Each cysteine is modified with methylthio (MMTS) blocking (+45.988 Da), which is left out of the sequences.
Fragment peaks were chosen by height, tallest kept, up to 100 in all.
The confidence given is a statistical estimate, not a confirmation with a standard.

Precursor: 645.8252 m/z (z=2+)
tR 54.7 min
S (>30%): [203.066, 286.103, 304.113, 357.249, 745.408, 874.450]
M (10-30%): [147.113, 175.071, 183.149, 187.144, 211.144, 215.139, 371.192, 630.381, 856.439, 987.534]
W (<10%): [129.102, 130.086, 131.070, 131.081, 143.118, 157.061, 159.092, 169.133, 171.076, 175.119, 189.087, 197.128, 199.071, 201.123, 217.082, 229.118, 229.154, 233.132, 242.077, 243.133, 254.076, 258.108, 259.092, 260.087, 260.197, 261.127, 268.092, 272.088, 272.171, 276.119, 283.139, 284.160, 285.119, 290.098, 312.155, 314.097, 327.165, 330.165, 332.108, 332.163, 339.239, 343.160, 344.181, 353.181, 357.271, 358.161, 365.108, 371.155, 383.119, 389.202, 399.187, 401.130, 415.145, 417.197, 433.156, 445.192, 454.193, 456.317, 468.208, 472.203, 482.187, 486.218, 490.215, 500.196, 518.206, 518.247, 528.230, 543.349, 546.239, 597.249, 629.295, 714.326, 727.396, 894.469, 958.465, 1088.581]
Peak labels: y1-18 (129.102), y1-17 (130.086), y1 (147.113), int VP-28 (169.133), a2 (175.071), int PI-28 (183.149), int TL-28 (187.144), int DT-28 (189.087), int VP (197.128), int DT-18 (199.071), b2 (203.066), int PI (211.144), int TL (215.139), int DT (217.082), int LE (243.133), y2 (260.197), int N[Deamidated]SS-18 (272.088), a3 (276.119), int SVP (284.160), b3-18 (286.103), int N[Deamidated]SS (290.098), b3 (304.113), int DTL-18 (312.155), int EN[Deamidated]S-18 (314.097), int DTL (330.165), int EN[Deamidated]S (332.108), y3-18 (339.239), int TLE (344.181), y3 (357.249), int LEN[Deamidated] (358.161), int SSVP (371.192), a4 (389.202), b4-18 (399.187), b4 (417.197), int LEN[Deamidated]S (445.192), y4 (456.317), a5 (518.247), b5-18 (528.230), y5 (543.349), b5 (546.239), y6 (630.381), y7-18 (727.396), y7 (745.408), y8-18 (856.439), y8 (874.450), y9 (987.534), y10 (1088.581)
Best match: SDTLEN[Deamidated]SSVPIK
Match confidence: 0.99
Competing matches: none close
Formula: C54H91N13O23
Monoisotopic mass: 1289.6351 Da
Error: +0.6 ppm
Matched intensity: 85%
Backbone bonds with an ion: 10 of 11
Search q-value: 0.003
Taxon: Marchantia polymorpha
Observed mass: 1289.636 Da

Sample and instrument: The sample was sourced from Marchantia polymorpha. enzyme=trypsin. The instrument in this experiment was Orbitrap Exploris 480; ions were fragmented by HCD.